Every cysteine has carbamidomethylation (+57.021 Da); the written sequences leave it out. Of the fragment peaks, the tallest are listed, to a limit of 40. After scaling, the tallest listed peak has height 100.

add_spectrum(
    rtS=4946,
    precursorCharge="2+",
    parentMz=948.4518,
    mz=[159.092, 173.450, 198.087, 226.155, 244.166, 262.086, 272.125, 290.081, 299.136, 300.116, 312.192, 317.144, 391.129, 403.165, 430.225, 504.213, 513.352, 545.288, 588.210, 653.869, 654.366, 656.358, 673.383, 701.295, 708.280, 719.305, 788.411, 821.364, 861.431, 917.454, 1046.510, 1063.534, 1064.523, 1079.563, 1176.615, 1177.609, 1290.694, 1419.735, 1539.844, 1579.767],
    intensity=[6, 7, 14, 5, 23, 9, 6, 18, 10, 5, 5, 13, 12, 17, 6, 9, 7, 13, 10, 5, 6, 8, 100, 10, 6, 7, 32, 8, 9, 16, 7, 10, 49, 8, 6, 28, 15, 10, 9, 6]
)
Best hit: GSATCELIFEN[+0.9840]CRIPK - 99%
Molecular formula: C80H130N22O27S2
Error: -1.4 ppm
Cleavages seen: 10 of 15
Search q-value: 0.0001
Organism: Fusobacterium nucleatum
Order not shown by the fragments: G1-T4, R13-I14, P15-K16
Ions assigned:
b(3)-H2O: 198.087
y(2)-H2O: 226.155
y(2): 244.166
int(TC): 262.086
int(CE): 290.081
b(4)-H2O: 299.136
b(4): 317.144
int(TCE): 391.129
int(CEL): 403.165
int(CRI): 430.225
int(TCEL): 504.213
y(4): 513.352
b(6)-H2O: 588.210
y(5)-NH3: 656.358
y(5): 673.383
b(7)-H2O: 701.295
b(7): 719.305
y(6): 788.411
y(7): 917.454
y(8)-H2O: 1046.510
y(8): 1064.523
y(9): 1177.609
y(10): 1290.694
y(11): 1419.735
y(12): 1579.767

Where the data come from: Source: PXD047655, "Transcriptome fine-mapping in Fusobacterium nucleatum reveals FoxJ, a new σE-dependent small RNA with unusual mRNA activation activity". This sample is of Fusobacterium nucleatum subsp. nucleatum ATCC 23726 origin. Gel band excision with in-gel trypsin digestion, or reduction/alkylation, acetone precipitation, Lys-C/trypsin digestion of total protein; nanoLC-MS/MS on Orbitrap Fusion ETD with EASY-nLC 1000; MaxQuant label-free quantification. Experimental condition: strain: ATCC 23726; material: cells; genome: NZ_CP028109.1. Proteins were subjected to digestion with trypsin. Fragmentation: HCD; instrument: Orbitrap Fusion.